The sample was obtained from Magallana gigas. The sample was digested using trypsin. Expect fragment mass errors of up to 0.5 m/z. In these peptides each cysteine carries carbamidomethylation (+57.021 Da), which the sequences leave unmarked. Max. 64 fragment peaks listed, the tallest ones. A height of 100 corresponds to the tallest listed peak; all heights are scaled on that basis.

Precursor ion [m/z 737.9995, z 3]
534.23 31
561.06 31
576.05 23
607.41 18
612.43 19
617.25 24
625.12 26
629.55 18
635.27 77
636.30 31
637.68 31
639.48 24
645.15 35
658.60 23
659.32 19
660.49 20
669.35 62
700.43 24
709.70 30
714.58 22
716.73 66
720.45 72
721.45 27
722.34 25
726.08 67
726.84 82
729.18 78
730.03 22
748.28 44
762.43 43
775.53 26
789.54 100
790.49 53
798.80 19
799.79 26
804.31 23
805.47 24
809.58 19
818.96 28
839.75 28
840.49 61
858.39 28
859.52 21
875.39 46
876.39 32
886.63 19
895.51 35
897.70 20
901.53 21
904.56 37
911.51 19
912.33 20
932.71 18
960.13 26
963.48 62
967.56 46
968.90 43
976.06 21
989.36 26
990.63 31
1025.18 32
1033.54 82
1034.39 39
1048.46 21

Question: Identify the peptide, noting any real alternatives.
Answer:
1. FNWQDALNMESQLTEEEK 0.99

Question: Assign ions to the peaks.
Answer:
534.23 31 y4
561.06 31 b9++
576.05 23 unassigned
607.41 18 unassigned
612.43 19 y10++
617.25 24 y5-H2O
625.12 26 unassigned
629.55 18 unassigned
635.27 77 y5
636.30 31 y5 isotope
637.68 31 unassigned
639.48 24 unassigned
645.15 35 unassigned
658.60 23 unassigned
659.32 19 unassigned
660.49 20 unassigned
669.35 62 unassigned
700.43 24 unassigned
709.70 30 unassigned
714.58 22 unassigned
716.73 66 unassigned
720.45 72 unassigned
721.45 27 unassigned
722.34 25 unassigned
726.08 67 y12++
726.84 82 unassigned
729.18 78 unassigned
730.03 22 unassigned
748.28 44 y6
762.43 43 unassigned
775.53 26 unassigned
789.54 100 b13++
790.49 53 unassigned
798.80 19 unassigned
799.79 26 unassigned
804.31 23 unassigned
805.47 24 unassigned
809.58 19 unassigned
818.96 28 y14++
839.75 28 unassigned
840.49 61 unassigned
858.39 28 b7-NH3 or y7-H2O
859.52 21 unassigned
875.39 46 b7
876.39 32 y7
886.63 19 unassigned
895.51 35 unassigned
897.70 20 unassigned
901.53 21 unassigned
904.56 37 b15++
911.51 19 unassigned
912.33 20 unassigned
932.71 18 unassigned
960.13 26 unassigned
963.48 62 y8
967.56 46 unassigned
968.90 43 b16++
976.06 21 y16++
989.36 26 b8
990.63 31 unassigned
1025.18 32 unassigned
1033.54 82 unassigned
1034.39 39 unassigned
1048.46 21 unassigned